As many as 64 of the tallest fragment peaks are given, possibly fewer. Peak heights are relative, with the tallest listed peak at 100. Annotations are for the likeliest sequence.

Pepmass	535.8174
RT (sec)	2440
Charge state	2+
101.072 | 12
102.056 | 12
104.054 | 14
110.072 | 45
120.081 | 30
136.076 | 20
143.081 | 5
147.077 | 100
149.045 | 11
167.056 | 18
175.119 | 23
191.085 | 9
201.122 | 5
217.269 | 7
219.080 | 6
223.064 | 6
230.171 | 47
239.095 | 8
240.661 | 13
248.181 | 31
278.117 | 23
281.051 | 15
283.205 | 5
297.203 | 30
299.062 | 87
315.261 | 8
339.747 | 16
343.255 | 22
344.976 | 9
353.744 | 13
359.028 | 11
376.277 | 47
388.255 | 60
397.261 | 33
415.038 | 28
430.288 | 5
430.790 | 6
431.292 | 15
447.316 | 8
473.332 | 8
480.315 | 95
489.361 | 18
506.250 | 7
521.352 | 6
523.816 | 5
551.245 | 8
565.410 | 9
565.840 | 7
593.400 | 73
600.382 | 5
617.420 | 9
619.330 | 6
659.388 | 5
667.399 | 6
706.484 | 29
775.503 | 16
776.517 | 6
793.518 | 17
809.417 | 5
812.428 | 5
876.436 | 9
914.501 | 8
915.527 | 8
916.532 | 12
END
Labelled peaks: y1+ (147.08); y2+ (278.12); b1+ (343.26); b2+ (480.32); b3+ (593.40); b4+ (706.48); b4++ (353.74); b5+ (793.52); b5++ (397.26); b5-H2O+ (775.50); b5-H2O++ (388.26); a1+ (315.26); int SM-CO (191.09); int IS (201.12); int SM (219.08); immonium Q (101.07); immonium M (104.05); immonium H (110.07); cleaved tag (230.17)
Proposed sequence: [+229.1629]-IHLISMQ
Match confidence: almost certain, 98%
Calculated mass: 1069.6157 Da | Mass error: +4.3 ppm | Backbone bonds with an ion: 6 of 6 | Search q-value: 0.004 | Protein match: Fibrinogen gamma chain (Fgg, P02680) | Protein positions: 259-265 | Observed mass: 1069.620 Da | Termini: one end was not made by the enzyme

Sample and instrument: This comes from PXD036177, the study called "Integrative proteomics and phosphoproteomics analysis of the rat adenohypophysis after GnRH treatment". The sample was taken from Rattus norvegicus. The sample: material: adenohypophysis; multiplexed conditions: negative control and GnRH (gonadorelin) treated. Digestion protease: trypsin. The instrument in this experiment was Q Exactive HF; ions were fragmented by HCD.